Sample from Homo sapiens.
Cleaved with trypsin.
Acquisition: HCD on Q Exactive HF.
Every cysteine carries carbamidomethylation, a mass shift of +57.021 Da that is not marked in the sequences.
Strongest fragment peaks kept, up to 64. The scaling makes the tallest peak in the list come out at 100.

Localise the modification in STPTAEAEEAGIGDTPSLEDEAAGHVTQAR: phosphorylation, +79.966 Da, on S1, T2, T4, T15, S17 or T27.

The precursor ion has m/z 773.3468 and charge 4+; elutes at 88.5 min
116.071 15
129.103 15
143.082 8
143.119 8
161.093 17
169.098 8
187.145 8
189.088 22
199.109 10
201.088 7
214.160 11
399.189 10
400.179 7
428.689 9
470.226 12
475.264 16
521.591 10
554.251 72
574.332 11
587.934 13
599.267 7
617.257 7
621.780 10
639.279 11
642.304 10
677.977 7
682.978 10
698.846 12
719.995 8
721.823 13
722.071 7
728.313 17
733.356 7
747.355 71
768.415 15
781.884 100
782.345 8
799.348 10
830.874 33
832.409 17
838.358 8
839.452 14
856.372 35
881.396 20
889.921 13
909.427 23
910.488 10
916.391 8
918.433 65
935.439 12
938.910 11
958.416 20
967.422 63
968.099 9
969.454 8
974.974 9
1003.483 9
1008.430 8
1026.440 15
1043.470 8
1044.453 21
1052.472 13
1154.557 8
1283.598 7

Modified at S17: STPTAEAEEAGIGDTPS[Phospho]LEDEAAGHVTQAR. Supporting ion data: y15³⁺ at 554.251, y14²⁺ at 782.345 and y15²⁺ at 830.874. Fit: S17, not T15. The fragment evidence, y4 at 475.264, y7 at 768.415 and y8 at 839.452, agrees with S17 but not with T27. When tested against y15³⁺ at 554.251, y15²⁺ at 830.874 and y18²⁺ at 967.422, the placement at S17 holds and the placement at T4 does not.

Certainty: 0.99
Peak identities:
781.88,y15-H3PO4²⁺
554.25,y15³⁺
918.43,y18-H3PO4²⁺
967.42,y18²⁺
830.87,y15²⁺
189.09,b2
1044.45,b11
881.40,y16²⁺
958.42,y18-H2O²⁺
832.41,y16-H3PO4²⁺
161.09,a2
475.26,y4
1026.44,b11-H2O
768.42,y7
839.45,y8
889.92,y17-H3PO4²⁺
587.93,y16³⁺
1052.47,y20²⁺
470.23,int. PTAEA
698.85,y13²⁺
938.91,y17²⁺
574.33,y5
682.98,y19³⁺
910.49,y9
642.30,y12²⁺
399.19,int. PTAE
199.11,int. TP
974.97,y19-H3PO4²⁺
968.10,y28³⁺
1003.48,y20-H3PO4²⁺
1154.56,y11
143.08,int. AA
1043.47,y20-H2O²⁺
916.39,b9
782.35,y14²⁺
599.27,int. PTAEAE
733.36,y14-H3PO4²⁺
1283.60,y12
201.09,int. AE